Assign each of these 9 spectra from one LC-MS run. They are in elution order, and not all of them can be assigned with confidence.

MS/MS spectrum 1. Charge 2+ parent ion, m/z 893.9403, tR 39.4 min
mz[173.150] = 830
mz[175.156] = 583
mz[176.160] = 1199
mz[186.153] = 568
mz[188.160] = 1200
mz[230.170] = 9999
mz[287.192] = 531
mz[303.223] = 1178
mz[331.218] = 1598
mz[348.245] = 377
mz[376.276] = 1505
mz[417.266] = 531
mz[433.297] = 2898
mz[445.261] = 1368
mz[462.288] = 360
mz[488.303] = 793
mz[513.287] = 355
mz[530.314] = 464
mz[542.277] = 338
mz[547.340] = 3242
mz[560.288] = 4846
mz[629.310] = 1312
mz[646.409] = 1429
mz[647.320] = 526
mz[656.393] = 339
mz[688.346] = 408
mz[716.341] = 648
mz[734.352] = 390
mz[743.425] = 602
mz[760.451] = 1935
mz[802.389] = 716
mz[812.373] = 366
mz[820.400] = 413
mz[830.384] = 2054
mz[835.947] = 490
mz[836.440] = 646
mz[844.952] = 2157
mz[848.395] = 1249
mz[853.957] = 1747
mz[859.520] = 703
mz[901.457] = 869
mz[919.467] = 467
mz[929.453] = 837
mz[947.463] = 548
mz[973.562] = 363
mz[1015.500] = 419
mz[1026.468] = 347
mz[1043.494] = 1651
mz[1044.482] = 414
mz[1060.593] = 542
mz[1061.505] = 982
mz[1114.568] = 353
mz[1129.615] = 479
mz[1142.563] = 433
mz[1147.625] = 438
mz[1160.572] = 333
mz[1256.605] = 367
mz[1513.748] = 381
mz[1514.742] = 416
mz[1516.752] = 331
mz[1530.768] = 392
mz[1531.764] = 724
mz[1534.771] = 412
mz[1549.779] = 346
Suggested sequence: [TMT6plex]-TNDSS[Phospho]NVNVNGK[TMT6plex]
Certainty: 0.60
Other candidates: [TMT6plex]-TNDS[Phospho]SNVNVNGK[TMT6plex], probability 0.35
Ions assigned (top candidate): {"y1": 376.276, "y2": 433.297, "y3": 547.340, "y4": 646.409, "y5": 760.451, "y6": 859.520, "y7": 973.562, "b1": 331.218, "b2": 445.261, "b3": 560.288, "b4": 647.320, "y3-NH3": 530.314, "y5-NH3": 743.425, "y9-H3PO4": 1129.615, "b3-H2O": 542.277, "b4-H2O": 629.310, "b5-H3PO4": 716.341, "b6-H3PO4": 830.384, "b7-H3PO4": 929.453, "b8-H3PO4": 1043.494, "b9-H3PO4": 1142.563, "b10-H3PO4": 1256.605, "a1": 303.223, "a2": 417.266, "prec-H3PO4^2": 844.952, "whole tag": 230.170}

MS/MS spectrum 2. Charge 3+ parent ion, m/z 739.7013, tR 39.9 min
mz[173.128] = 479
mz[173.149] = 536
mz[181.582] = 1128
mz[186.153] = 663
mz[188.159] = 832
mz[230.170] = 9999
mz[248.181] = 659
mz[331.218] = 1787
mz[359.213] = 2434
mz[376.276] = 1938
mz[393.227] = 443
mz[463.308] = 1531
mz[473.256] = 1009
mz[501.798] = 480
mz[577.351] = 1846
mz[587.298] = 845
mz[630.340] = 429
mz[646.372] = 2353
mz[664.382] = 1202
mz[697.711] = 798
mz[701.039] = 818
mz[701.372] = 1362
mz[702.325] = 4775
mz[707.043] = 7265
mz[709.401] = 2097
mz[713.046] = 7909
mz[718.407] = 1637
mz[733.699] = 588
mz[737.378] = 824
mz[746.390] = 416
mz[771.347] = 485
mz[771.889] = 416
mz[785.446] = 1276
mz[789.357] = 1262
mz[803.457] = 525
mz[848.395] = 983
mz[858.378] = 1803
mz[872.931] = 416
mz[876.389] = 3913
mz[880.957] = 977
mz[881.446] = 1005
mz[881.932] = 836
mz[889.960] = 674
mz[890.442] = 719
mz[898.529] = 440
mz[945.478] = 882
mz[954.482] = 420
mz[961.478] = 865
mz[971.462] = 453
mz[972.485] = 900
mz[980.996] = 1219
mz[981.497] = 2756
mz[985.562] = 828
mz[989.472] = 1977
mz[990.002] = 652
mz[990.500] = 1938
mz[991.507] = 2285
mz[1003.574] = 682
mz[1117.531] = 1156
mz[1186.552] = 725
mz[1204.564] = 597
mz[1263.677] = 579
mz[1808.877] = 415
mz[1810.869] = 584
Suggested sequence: [TMT6plex]-ENNDSSIQS[Phospho]IRSNSK[TMT6plex]
Certainty: 0.60
Other candidates: [TMT6plex]-ENNDSSIQSIRS[Phospho]NSK[TMT6plex], probability 0.40
Ions assigned (top candidate): {"y1": 376.276, "y2": 463.308, "y3": 577.351, "y4": 664.382, "y13^2": 872.931, "b1": 359.213, "b2": 473.256, "b3": 587.298, "b4": 702.325, "b5": 789.357, "b6": 876.389, "b7": 989.472, "b8": 1117.531, "y4-H2O": 646.372, "y5-NH3": 803.457, "y7-H3PO4^2": 501.798, "y11-H3PO4^2": 709.401, "y14-H3PO4^2": 880.957, "b5-H2O": 771.347, "b6-H2O": 858.378, "b7-H2O": 971.462, "b9-H3PO4": 1186.552, "b12-H3PO4^2": 771.889, "a1": 331.218, "a6": 848.395, "a7": 961.478, "prec-H3PO4^3": 707.043, "prec-H2O^3": 733.699, "whole tag": 230.170}

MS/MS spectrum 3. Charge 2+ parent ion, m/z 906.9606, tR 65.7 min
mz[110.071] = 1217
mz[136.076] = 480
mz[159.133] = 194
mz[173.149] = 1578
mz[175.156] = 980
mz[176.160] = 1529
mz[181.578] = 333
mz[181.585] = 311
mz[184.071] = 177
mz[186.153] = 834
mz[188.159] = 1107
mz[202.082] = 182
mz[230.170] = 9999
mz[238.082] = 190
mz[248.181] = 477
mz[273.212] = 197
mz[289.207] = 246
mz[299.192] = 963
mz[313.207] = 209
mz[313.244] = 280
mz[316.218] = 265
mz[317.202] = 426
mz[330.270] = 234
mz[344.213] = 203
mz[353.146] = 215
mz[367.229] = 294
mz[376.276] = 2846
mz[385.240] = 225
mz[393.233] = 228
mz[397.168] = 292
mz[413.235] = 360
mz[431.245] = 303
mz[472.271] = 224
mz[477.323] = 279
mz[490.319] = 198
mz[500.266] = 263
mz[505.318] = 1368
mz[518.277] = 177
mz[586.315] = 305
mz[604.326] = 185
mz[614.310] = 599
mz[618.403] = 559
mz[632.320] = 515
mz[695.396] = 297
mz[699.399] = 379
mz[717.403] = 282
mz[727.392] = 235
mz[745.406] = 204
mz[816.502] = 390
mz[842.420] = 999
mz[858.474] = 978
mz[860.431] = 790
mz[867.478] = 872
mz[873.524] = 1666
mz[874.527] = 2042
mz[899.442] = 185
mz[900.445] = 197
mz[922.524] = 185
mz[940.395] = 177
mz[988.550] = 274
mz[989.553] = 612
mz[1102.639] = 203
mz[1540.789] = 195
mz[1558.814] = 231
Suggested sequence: [TMT6plex]-SNS[Phospho]NIDGPTIEK[TMT6plex]
Certainty: 0.90
Other candidates: [TMT6plex]-S[Phospho]NSNIDGPTIEK[TMT6plex], probability 0.05
Formula: C68[13C]8H128N17[15N]2O29P
Ions assigned (top candidate): {"y1": 376.276, "y2": 505.318, "y3": 618.403, "y5": 816.502, "y6": 873.524, "y7": 988.550, "b1": 317.202, "b2": 431.245, "b6": 940.395, "b2-H2O": 413.235, "b3-H3PO4": 500.266, "b4-H3PO4": 614.310, "b5-H3PO4": 727.392, "b6-H3PO4": 842.420, "b7-H3PO4": 899.442, "a1": 289.207, "whole tag": 230.170, "b7-H3PO4 iso1": 900.445}

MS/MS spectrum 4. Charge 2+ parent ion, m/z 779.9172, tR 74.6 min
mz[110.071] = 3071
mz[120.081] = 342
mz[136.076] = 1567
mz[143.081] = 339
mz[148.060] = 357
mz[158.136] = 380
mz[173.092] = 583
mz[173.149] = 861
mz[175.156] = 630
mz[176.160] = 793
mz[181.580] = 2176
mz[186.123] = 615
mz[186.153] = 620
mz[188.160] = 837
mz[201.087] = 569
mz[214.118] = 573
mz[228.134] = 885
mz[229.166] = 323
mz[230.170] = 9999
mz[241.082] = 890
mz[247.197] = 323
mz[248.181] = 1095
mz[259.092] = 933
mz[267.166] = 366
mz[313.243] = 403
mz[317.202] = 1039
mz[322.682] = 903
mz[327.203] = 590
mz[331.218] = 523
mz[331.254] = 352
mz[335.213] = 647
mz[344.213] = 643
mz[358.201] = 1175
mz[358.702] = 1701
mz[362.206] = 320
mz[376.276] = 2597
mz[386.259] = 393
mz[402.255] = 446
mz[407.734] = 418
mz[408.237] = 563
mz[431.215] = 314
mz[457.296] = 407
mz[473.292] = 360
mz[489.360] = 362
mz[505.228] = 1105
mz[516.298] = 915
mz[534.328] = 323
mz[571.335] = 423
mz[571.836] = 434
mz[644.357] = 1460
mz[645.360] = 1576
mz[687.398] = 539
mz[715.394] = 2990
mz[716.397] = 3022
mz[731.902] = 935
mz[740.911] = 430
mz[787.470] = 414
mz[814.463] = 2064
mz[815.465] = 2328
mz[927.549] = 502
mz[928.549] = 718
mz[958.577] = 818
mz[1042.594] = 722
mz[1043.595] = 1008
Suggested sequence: [TMT6plex]-TANQAVINVAAEE
Certainty: 0.99
Formula: C63[13C]4H112N17[15N]O24
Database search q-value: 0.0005
Ions assigned: {"y1": 148.060, "b1": 331.218, "b2": 402.255, "b3": 516.298, "b4": 644.357, "b5": 715.394, "b6": 814.463, "b7": 927.549, "y2-H2O": 259.092, "a5": 687.398, "whole tag": 230.170}

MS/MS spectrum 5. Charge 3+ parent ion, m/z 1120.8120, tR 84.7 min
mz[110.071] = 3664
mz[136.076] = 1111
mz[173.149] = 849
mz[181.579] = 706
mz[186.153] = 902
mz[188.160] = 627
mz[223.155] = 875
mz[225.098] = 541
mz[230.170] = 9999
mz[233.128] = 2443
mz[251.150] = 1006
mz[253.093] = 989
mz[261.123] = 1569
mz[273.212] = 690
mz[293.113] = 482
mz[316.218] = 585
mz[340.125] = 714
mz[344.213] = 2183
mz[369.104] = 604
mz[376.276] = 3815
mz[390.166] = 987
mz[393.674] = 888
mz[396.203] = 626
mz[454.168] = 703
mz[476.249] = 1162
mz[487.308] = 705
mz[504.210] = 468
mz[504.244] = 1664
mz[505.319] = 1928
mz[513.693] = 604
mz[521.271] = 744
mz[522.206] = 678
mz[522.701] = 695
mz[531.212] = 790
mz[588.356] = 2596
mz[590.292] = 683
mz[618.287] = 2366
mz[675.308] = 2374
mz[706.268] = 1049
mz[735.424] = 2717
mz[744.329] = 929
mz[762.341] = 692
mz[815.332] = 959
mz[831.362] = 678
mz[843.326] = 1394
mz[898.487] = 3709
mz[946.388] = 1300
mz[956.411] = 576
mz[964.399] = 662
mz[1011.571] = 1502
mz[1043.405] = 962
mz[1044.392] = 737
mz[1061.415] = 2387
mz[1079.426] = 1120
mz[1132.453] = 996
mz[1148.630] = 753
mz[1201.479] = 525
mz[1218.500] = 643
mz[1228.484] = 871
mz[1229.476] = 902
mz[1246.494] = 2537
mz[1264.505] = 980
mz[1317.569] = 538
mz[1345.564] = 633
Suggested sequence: [TMT6plex]-NC[Carbamidomethyl]NGSS[Phospho]DDANVPYENSDHLYFM[Oxidation]EK[TMT6plex]
Certainty: 0.80
Other candidates: [TMT6plex]-NC[Carbamidomethyl]NGSSDDANVPYENS[Phospho]DHLYFM[Oxidation]EK[TMT6plex], probability 0.05; [TMT6plex]-NC[Carbamidomethyl]NGS[Phospho]SDDANVPYENSDHLYFM[Oxidation]EK[TMT6plex], probability 0.05
Ions assigned (top candidate): {"y1": 376.276, "y2": 505.319, "b1": 344.213, "b2": 504.244, "b3": 618.287, "b4": 675.308, "b5": 762.341, "y2-H2O": 487.308, "y3-CH4SO": 588.356, "y4-CH4SO": 735.424, "y5-CH4SO": 898.487, "y6-CH4SO": 1011.571, "y7-CH4SO": 1148.630, "b5-H2O": 744.329, "b6-H3PO4": 831.362, "b7-H3PO4": 946.388, "b8-H3PO4": 1061.415, "b9-H3PO4": 1132.453, "b10-H3PO4": 1246.494, "b11-H3PO4": 1345.564, "a1": 316.218, "a2": 476.249, "a3": 590.292, "int SDH": 340.125, "int PYE": 390.166, "int NSDH": 454.168, "int PYEN": 504.210, "int PYENSD": 706.268, "H immonium": 110.071, "Y immonium": 136.076, "whole tag": 230.170}

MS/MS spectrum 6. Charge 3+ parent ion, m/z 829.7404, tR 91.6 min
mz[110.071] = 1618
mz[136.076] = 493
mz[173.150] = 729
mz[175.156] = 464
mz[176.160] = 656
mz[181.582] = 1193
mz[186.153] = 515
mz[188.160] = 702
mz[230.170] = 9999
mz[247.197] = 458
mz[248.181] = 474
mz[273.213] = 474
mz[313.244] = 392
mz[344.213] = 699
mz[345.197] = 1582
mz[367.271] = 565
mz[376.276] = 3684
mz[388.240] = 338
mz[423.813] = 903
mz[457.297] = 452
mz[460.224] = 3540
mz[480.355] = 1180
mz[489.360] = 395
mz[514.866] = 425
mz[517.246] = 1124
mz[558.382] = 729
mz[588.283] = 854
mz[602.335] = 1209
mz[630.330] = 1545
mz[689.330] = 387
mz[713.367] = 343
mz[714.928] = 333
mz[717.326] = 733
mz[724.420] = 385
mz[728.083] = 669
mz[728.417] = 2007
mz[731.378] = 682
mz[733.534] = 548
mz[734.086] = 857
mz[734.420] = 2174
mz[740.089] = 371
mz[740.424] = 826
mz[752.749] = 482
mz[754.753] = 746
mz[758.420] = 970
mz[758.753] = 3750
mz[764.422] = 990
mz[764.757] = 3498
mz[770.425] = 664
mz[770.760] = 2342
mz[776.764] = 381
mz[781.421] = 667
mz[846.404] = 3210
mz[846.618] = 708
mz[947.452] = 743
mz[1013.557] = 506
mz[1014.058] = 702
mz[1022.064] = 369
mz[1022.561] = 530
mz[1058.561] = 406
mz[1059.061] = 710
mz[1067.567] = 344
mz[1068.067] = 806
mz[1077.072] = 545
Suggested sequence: [TMT6plex]-DDGLTDTC[Carbamidomethyl]S[Phospho]SS[Phospho]ILK[TMT6plex]K[TMT6plex]
Certainty: 0.70
Other candidates: [TMT6plex]-DDGLTDTC[Carbamidomethyl]S[Phospho]S[Phospho]SILK[TMT6plex]K[TMT6plex], probability 0.10; [TMT6plex]-DDGLTDTC[Carbamidomethyl]SS[Phospho]S[Phospho]ILK[TMT6plex]K[TMT6plex], probability 0.10
Ions assigned (top candidate): {"y1": 376.276, "y2": 733.534, "y2^2": 367.271, "y3": 846.618, "y3^2": 423.813, "y4^2": 480.355, "b1": 345.197, "b2": 460.224, "b3": 517.246, "b4": 630.330, "b5": 731.378, "b6": 846.404, "b7": 947.452, "y5-H3PO4^2": 514.866, "y6-H3PO4^2": 558.382, "b5-H2O": 713.367, "a4": 602.335, "whole tag": 230.170}

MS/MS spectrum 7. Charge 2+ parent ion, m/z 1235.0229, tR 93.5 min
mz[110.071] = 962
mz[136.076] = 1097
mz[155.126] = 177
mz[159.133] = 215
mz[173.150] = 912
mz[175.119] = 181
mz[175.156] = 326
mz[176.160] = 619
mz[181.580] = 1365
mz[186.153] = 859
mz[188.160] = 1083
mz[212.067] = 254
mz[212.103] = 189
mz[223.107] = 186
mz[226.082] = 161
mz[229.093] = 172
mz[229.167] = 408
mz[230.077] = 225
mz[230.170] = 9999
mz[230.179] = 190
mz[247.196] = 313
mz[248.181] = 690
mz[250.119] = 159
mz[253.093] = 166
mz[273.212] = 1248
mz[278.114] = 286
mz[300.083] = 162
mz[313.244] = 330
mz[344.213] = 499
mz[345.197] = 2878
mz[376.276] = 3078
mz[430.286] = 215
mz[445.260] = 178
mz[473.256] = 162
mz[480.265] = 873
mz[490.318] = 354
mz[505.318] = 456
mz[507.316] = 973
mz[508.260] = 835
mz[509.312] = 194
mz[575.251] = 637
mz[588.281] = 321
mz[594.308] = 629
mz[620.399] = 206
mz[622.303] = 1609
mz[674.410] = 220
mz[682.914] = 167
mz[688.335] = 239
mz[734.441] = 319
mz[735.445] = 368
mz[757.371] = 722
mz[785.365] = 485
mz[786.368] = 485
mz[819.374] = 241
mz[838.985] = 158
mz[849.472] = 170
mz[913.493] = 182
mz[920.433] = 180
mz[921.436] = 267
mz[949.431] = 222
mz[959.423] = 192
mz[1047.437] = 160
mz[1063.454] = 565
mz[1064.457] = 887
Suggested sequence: [TMT6plex]-DYNYYDENS[Phospho]M[Oxidation]DNIMK[TMT6plex]
Certainty: 0.95
Formula: C97[13C]8H156N21[15N]2O39PS2
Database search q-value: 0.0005
Ions assigned: {"y1": 376.276, "y2": 507.316, "y3": 620.399, "y4": 734.441, "y5": 849.472, "b1": 345.197, "b2": 508.260, "b3": 622.303, "b4": 785.365, "b6": 1063.454, "a2": 480.265, "a3": 594.308, "a4": 757.371, "Y immonium": 136.076, "whole tag": 230.170, "b4 iso1": 786.368}

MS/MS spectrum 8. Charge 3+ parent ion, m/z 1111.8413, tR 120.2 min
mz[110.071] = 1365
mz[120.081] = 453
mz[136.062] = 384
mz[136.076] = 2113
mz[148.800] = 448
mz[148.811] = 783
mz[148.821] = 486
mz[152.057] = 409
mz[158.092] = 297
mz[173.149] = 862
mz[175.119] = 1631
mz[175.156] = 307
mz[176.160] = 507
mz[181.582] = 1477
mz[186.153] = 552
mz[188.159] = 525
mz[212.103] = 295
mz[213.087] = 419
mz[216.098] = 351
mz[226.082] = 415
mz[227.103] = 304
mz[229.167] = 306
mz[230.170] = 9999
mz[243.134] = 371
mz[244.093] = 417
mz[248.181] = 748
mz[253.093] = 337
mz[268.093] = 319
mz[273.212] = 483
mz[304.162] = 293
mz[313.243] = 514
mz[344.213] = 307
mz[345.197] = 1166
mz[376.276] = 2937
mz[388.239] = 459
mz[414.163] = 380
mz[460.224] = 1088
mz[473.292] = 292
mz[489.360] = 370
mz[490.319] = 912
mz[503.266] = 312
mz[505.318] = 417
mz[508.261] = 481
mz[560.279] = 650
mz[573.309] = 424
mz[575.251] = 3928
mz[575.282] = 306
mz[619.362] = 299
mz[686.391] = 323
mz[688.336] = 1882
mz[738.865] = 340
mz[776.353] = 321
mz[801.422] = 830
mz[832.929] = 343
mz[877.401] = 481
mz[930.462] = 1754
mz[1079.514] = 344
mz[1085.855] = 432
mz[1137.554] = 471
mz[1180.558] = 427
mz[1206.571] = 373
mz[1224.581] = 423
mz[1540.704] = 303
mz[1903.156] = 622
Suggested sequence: [TMT6plex]-DDDIIEYSSSLYENRS[Phospho]FLTSENAAER
Certainty: 0.50
Other candidates: [TMT6plex]-DDDIIEYSSS[Phospho]LYENRSFLTSENAAER, probability 0.20; [TMT6plex]-DDDIIEYSS[Phospho]SLYENRSFLTSENAAER, probability 0.15; [TMT6plex]-DDDIIEYSSSLY[Phospho]ENRSFLTSENAAER, probability 0.10
Ions assigned (top candidate): {"y1": 175.119, "y2": 304.162, "y5": 560.279, "y7": 776.353, "y8": 877.401, "y10": 1137.554, "b1": 345.197, "b2": 460.224, "b3": 575.251, "b4": 688.336, "b5": 801.422, "b6": 930.462, "b8": 1180.558, "y1-NH3": 158.092, "y11-H3PO4": 1206.571, "y13-H3PO4^2": 738.865, "F immonium": 120.081, "Y immonium": 136.076, "whole tag": 230.170}

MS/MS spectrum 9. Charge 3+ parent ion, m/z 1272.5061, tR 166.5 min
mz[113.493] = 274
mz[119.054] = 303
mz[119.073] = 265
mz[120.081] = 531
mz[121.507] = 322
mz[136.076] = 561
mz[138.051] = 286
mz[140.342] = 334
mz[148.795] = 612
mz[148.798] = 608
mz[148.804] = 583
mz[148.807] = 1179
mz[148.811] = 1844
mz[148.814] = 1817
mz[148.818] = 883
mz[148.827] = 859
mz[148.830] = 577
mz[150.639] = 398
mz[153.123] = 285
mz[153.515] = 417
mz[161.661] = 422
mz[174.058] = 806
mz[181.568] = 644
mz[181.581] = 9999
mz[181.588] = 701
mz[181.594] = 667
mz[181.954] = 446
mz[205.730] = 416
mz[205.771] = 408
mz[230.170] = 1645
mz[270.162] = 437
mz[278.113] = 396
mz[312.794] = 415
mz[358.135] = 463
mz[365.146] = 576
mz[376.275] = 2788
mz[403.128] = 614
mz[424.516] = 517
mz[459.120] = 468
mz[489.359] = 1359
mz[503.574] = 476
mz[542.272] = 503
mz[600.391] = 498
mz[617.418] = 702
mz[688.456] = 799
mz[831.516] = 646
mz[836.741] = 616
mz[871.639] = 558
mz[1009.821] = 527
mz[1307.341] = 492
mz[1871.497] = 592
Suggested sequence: [Acetyl]-MDNMDEENNFNFPESS[Phospho]EVNY[Phospho]NEEFAQIK[TMT6plex]
Certainty: 0.20
Other candidates: [Acetyl]-MDNMDEENNFNFPES[Phospho]SEVNY[Phospho]NEEFAQIK[TMT6plex], probability 0.20; [Acetyl]-MDNMDEENNFNFPES[Phospho]S[Phospho]EVNYNEEFAQIK[TMT6plex], probability 0.15; anything else, probability 0.45
Ions assigned (top candidate): {"y1": 376.275, "y2": 489.359, "y3": 617.418, "y4": 688.456, "b1": 174.058, "b3": 403.128, "y3-NH3": 600.391, "F immonium": 120.081, "Y immonium": 136.076, "whole tag": 230.170}

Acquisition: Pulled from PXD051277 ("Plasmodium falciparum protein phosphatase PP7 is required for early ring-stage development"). This one is from Plasmodium falciparum 3D7. The study examines the role of the calcium-dependent phosphatase PP7 in asexual blood-stage Plasmodium falciparum using a rapamycin-inducible DiCre gene disruption line. Schizonts from vehicle (DMSO) and rapamycin-treated PP7-HA:loxP parasites (five replicates each) were pooled into one TMT10plex set for phosphoproteomics, so each run mixes both conditions. Recorded for this sample: strain: 3D7 DiCre PP7-HA:loxP; material: schizonts (saponin-lysed parasite pellet); medium: RPMI 1640 with Albumax II in human erythrocytes; extract: SMOAC phosphopeptide enrichment, basic reversed-phase fractionation; tmt channels: vehicle (DMSO) vs rapamycin-induced PP7 disruption, 5 each; fraction: fraction 4. Digestion was done with trypsin. Spectra from Orbitrap Eclipse, fragmentation method HCD.